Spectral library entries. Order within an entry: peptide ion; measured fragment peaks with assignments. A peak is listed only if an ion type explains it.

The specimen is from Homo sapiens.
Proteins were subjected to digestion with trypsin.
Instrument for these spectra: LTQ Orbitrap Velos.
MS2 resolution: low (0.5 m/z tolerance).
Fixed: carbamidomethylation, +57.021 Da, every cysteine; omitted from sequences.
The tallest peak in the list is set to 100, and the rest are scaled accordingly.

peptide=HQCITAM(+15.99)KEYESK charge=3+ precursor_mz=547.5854
1001.5 : 1 (y8), 859.3 : 2 (b7 isotope), 858.3 : 6 (b7), 752.5 : 13 (y12++), 743.6 : 9 (y12-H2O++),
711.4 : 7 (b6), 704.4 : 24 (b11++), 688.4 : 12 (y11++), 655.4 : 7 (y5), 622.3 : 6 (b5-H2O),
526.3 : 100 (y4), 426.3 : 5 (b3), 347.2 : 3 (b6-H2O++), 266.1 : 2 (b2), 238.2 : 3 (a2),
234.1 : 8 (y2)
ID confidence: secure